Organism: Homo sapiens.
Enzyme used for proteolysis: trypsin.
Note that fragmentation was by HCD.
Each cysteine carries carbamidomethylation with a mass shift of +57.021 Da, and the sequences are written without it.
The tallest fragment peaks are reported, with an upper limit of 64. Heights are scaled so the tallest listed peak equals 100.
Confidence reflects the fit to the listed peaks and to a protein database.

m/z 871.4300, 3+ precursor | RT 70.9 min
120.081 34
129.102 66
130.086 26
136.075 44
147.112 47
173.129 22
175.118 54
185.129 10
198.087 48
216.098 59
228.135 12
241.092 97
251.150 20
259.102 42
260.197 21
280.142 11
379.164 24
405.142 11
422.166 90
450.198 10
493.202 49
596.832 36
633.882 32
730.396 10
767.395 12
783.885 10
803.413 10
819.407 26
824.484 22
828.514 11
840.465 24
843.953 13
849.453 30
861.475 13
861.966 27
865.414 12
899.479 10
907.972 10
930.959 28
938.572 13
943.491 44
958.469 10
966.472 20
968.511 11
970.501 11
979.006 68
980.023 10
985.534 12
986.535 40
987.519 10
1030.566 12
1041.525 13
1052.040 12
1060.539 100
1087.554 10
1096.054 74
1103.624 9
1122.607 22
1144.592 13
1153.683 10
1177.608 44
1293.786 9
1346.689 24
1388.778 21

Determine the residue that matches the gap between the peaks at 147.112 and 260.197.
gap=113.085; residue=leucine or isoleucine (L/I); residue mass=113.084

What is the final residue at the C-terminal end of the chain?
K (lysine).

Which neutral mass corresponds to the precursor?
A neutral mass of 2611.268 Da follows from (m/z − 1.00728) × 3.

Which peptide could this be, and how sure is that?
[Carbamyl]-SQYAYAAQNLLSHHDSHSSVILK
ID confidence: very strong
Alternatives: nothing close

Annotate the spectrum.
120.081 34 unknown
129.102 66 y1-H2O+
130.086 26 y1-NH3+
136.075 44 imm(Y)
147.112 47 y1+
173.129 22 unknown
175.118 54 unknown
185.129 10 unknown
198.087 48 unknown
216.098 59 unknown
228.135 12 int NL
241.092 97 b2-H2O+
251.150 20 unknown
259.102 42 b2+
260.197 21 y2+
280.142 11 unknown
379.164 24 unknown
405.142 11 b3-NH3+
422.166 90 b3+
450.198 10 unknown
493.202 49 b4+
596.832 36 unknown
633.882 32 unknown
730.396 10 y13++
767.395 12 unknown
783.885 10 unknown
803.413 10 unknown
819.407 26 unknown
824.484 22 unknown
828.514 11 unknown
840.465 24 unknown
843.953 13 y15++
849.453 30 unknown
861.475 13 unknown
861.966 27 unknown
865.414 12 precursor-H2O+++
899.479 10 y16-NH3++
907.972 10 y16++
930.959 28 unknown
938.572 13 unknown
943.491 44 y17++
958.469 10 unknown
966.472 20 unknown
968.511 11 y9-NH3+
970.501 11 y18-NH3++
979.006 68 y18++
980.023 10 unknown
985.534 12 y9+
986.535 40 unknown
987.519 10 unknown
1030.566 12 unknown
1041.525 13 unknown
1052.040 12 y19-NH3++
1060.539 100 y19++
1087.554 10 y20-NH3++
1096.054 74 y20++
1103.624 9 unknown
1122.607 22 y10+
1144.592 13 unknown
1153.683 10 unknown
1177.608 44 y21++
1293.786 9 unknown
1346.689 24 y12+
1388.778 21 unknown

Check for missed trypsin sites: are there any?
The peptide contains none.

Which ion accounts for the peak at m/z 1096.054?
mz=1096.054; ion=y20++; description=the last 20 residues (AYAAQNLLSHHDSHSSVILK), charge 2+